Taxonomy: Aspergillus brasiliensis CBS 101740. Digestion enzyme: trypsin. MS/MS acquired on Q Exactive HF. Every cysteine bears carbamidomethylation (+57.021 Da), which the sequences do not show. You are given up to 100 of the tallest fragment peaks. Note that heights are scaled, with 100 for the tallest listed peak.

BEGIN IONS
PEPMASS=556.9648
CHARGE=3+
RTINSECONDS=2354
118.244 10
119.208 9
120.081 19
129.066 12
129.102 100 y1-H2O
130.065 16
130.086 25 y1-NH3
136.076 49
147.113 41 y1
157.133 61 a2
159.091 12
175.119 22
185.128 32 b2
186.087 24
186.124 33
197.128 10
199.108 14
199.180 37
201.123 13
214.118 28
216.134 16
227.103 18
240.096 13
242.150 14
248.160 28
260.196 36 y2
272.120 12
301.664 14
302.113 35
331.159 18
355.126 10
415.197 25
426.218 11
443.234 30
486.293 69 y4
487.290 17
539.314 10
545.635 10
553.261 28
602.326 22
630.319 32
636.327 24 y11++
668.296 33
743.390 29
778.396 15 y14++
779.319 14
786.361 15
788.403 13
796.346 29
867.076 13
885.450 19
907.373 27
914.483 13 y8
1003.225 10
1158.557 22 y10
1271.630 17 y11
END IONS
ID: LANVIDEAKNDPELK (prob. 0.99)
PTMs: none; Precursor error: -0.3 ppm; Bonds covered: 8 of 14; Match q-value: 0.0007; Protein's organism: Aspergillus brasiliensis